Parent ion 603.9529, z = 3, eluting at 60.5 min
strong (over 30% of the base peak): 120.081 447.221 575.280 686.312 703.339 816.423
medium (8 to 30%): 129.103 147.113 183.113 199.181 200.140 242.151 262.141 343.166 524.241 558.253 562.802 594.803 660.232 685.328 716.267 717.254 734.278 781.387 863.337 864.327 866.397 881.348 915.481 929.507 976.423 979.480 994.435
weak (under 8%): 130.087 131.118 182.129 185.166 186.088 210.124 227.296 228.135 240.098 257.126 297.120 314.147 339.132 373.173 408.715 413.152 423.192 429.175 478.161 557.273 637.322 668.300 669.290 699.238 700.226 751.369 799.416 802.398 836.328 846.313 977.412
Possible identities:
* QATM(ox)NDGFILQQGQDK (99%)
Calculated monoisotopic mass: 1808.8363 Da; Precursor error: +0.3 ppm; Cleavages seen: 8 of 15; Observed mass: 1808.837 Da
Peaks accounted for: y1+ at 147.113, y2+ at 262.141, y4+ at 447.221, y5+ at 575.280, y6+ at 703.339, y7+ at 816.423, y7++ at 408.715, y8+ at 929.507, b7+ at 734.278, b8+ at 881.348, b9+ at 994.435, y1-H2O+ at 129.103, y1-NH3+ at 130.087, y3-NH3+ at 373.173, y5-H2O+ at 557.273, y5-NH3+ at 558.253, y6-H2O+ at 685.328, y6-NH3+ at 686.312, y6-H2O++ at 343.166, b6-NH3+ at 660.232, b7-H2O+ at 716.267, b7-NH3+ at 717.254, b8-H2O+ at 863.337, b8-NH3+ at 864.327, b9-H2O+ at 976.423, b9-NH3+ at 977.412, internal QG at 186.088, internal LQ at 242.151, internal QQ at 257.126, internal QQG at 314.147, internal QGQD at 429.175, internal TM(ox)ND at 478.161, F immonium at 120.081

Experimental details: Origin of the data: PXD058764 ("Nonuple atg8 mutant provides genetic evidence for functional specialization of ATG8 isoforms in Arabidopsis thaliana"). The sample was obtained from Arabidopsis thaliana. Sample conditions: strain: Col-0; material: seedlings, 7-day-old; extract: streptavidin pull-down of biotinylated proteins, on-bead trypsin digest. enzyme=trypsin. Fragment spectra were generated by HCD and measured on Orbitrap Exploris 480.